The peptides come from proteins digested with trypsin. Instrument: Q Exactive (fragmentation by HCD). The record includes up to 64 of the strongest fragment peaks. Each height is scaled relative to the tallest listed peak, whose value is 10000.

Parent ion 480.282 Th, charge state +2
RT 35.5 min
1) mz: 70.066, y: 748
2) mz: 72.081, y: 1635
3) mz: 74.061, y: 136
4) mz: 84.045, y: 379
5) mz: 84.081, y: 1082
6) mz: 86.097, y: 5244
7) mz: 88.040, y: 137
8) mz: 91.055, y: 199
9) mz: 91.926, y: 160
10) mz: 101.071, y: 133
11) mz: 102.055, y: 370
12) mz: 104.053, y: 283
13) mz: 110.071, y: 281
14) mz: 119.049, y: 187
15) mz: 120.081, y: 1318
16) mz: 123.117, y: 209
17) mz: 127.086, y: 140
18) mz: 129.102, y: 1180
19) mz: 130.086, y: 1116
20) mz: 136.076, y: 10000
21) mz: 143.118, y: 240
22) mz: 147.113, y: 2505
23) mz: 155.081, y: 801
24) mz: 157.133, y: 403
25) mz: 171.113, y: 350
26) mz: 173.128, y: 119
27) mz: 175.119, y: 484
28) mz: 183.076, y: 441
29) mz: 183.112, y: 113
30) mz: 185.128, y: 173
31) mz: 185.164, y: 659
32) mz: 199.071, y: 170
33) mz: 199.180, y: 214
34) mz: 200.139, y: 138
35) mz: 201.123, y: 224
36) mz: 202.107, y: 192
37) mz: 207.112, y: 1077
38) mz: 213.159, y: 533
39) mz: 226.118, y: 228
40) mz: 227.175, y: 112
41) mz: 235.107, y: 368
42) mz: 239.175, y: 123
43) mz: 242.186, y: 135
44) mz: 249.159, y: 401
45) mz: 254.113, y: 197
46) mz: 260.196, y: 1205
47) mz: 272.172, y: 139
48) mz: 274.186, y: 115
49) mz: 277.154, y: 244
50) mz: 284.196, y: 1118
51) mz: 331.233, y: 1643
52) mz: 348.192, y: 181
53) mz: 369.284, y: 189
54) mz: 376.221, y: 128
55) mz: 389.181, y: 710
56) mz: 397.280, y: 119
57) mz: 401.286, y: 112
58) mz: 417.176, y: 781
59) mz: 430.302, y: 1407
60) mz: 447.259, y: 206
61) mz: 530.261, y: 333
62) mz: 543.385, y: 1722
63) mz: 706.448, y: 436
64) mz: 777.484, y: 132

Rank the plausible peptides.
(-17.03)-QAAYLVAIK (confidence 0.99)

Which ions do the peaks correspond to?
147.113: y(1), 260.196: y(2), 331.233: y(3), 430.302: y(4), 543.385: y(5), 706.448: y(6), 777.484: y(7), 183.076: b(2), 254.113: b(3), 417.176: b(4), 530.261: b(5), 129.102: y(1)-H2O, 130.086: y(1)-NH3, 242.186: y(2)-H2O, 84.045: a(1), 155.081: a(2), 226.118: a(3), 389.181: a(4), 143.118: internal VA-CO, 157.133: internal AI-CO, 171.113: internal VA, 185.128: internal AI, 185.164: internal LV-CO, 207.112: internal AY-CO, 213.159: internal LV, 235.107: internal AY, 249.159: internal YL-CO, 277.154: internal YL, 284.196: internal LVA, 348.192: internal AYL, 376.221: internal YLV, 397.280: internal LVAI, 447.259: internal AYLV, 72.081: imm. V, 84.081: imm. K-NH3, 86.097: imm. L/I, 101.071: imm. Q, 136.076: imm. Y

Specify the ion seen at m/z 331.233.
The identity of the m/z 331.233 peak is y(3): the last 3 residues (AIK), charge 1+.

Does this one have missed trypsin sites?
Zero missed sites.